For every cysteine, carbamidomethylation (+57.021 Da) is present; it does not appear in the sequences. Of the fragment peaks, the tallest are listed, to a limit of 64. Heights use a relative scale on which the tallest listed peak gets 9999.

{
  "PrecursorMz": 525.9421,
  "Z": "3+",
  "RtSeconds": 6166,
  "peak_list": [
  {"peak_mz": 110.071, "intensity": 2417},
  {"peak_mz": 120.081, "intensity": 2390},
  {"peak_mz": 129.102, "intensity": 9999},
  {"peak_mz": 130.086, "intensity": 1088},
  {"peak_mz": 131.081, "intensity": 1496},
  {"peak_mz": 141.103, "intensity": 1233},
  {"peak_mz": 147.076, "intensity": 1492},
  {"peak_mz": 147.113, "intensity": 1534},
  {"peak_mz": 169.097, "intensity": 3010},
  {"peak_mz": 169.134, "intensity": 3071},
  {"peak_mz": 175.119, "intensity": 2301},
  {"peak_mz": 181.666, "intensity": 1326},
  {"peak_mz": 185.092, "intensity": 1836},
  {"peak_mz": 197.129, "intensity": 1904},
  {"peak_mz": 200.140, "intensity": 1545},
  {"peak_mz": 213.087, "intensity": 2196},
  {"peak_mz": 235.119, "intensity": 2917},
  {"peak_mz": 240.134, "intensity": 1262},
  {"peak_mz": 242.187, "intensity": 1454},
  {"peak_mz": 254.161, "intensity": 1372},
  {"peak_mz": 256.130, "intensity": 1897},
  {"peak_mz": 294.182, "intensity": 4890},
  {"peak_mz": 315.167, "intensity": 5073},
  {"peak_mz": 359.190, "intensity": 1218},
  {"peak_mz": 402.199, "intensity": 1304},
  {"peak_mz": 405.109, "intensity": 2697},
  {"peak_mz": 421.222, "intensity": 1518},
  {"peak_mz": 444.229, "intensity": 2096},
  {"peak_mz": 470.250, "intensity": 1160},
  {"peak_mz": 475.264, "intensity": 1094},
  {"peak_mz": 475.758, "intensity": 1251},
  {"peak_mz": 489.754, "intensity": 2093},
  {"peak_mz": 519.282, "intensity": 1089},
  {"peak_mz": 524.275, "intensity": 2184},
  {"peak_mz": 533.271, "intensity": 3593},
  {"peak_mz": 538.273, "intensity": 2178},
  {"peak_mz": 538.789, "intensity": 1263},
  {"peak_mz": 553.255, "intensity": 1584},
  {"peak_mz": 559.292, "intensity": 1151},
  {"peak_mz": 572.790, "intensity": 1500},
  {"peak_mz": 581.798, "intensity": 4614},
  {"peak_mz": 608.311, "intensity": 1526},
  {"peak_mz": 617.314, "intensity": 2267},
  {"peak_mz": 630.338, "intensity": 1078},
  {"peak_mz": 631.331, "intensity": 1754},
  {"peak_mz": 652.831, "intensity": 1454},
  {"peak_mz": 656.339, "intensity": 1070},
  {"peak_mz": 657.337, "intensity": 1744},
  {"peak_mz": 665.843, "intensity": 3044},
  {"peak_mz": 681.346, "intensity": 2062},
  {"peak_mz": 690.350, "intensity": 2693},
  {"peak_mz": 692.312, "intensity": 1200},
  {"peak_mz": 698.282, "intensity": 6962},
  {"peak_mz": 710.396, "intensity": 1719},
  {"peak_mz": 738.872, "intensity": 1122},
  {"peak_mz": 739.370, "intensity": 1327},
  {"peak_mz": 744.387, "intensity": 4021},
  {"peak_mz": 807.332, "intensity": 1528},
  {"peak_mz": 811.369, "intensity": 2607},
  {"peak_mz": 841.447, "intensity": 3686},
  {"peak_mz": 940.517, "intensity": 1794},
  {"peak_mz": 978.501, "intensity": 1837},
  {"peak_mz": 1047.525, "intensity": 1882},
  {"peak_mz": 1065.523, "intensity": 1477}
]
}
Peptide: VPPRPYVMPHSPAAG
Est. probability: 0.85
Other possibilities: VPPRPYMVPHSPAAG, probability 0.10
PTMs: none; Molecular formula: C72H110N20O18S; Monoisotopic mass: 1574.8028 Da; Precursor error: +1.1 ppm; Intensity explained: 29%; Bonds covered: 9 of 14; Source protein: PPE family protein PPE18 (PPE18, L7N675); Position in protein: 377-391; Observed mass: 1574.804 Da; Residues the ladder does not order: R4-Y6, V7-M8, P12-A13, A14-G15
Fragment annotation for the first candidate: 147.08 = y2+, 315.17 = y4+, 402.20 = y5+, 690.35 = y13++, 738.87 = y14++, 197.13 = b2+, 294.18 = b3+, 710.40 = b6+, 940.52 = b8+, 519.28 = b9++, 631.33 = b11++, 681.35 = y13-H2O++, 169.13 = a2+, 240.13 = internal PAA, 256.13 = internal SPA, 744.39 = internal PRPYVM, 110.07 = imm. H, 739.37 = y14++ 13C

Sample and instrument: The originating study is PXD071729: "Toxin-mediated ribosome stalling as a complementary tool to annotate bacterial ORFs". Organism(s): Mycobacterium tuberculosis H37Rv. The protein sample was treated with trypsin for digestion. The instrument in this experiment was Orbitrap Eclipse.